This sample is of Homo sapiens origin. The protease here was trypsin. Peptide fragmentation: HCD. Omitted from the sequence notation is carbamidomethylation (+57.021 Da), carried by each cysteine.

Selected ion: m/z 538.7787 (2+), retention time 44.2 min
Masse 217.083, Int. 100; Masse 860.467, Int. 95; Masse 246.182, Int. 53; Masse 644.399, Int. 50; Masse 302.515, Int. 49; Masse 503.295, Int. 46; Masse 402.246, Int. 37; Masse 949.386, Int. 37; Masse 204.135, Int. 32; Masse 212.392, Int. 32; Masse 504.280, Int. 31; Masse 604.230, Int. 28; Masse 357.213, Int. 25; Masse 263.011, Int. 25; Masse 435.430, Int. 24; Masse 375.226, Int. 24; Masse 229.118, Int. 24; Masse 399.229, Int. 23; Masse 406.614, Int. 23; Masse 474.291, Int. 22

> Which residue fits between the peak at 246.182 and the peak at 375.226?
Difference 129.044, in line with glutamate (E) (residue mass 129.043).

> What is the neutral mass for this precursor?
In daltons, 1075.543, from (m/z − 1.00728) × 2.

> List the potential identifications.
TDSEGIVEVK
Estimated probability: 99%

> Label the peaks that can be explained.
217.083 -> b2+, 229.118 -> int. VE, 246.182 -> y2+, 357.213 -> y3-H2O+, 375.226 -> y3+, 474.291 -> y4+, 644.399 -> y6+, 860.467 -> y8+